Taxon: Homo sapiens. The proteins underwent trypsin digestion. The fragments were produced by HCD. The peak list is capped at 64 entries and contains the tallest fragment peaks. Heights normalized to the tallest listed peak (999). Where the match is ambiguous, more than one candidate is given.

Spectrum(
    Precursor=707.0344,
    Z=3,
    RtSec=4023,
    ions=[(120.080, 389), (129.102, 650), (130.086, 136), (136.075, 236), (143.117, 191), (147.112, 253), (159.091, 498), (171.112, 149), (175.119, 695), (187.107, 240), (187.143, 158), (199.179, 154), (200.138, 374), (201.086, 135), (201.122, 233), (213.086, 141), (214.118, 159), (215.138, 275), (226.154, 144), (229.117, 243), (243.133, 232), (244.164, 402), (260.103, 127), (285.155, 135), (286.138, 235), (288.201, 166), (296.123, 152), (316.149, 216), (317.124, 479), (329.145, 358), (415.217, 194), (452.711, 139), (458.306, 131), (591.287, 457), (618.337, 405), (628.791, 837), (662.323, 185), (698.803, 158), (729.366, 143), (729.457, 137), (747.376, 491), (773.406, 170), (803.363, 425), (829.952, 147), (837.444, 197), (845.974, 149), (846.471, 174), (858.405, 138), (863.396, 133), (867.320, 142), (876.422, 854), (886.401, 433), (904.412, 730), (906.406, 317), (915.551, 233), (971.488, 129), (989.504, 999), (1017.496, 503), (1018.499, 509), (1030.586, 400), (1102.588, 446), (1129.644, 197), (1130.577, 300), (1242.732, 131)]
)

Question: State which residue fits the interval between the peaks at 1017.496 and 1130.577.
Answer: Difference 113.081, in line with leucine or isoleucine (L/I) (residue mass 113.084).

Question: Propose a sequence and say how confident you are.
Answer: (+43.01)-DRYLPDTLLLEEC(+57.02)GLLR - 0.99

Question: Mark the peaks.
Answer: 989.504 y8+, 876.422 y7+, 904.412 b7+, 175.119 y1+, 1018.499 b8+ M+1, 1017.496 b8+, 747.376 y6+, 591.287 b4+, 1102.588 y9+, 886.401 b7-H2O+, 803.363 b6+, 618.337 y5+, 1130.577 b9+, 215.138 int. TL, 136.075 immonium Y, 243.133 int. LE, 143.117 int. GL-CO, 288.201 y2+, 187.143 int. TL-CO, 171.112 int. GL, 729.366 y6-H2O+, 213.086 int. PD, 452.711 b7++, 858.405 y7-H2O+, 458.306 y4+, 971.488 y8-H2O+

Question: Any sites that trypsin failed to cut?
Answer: Cleavage did not occur after R2; the total is 1.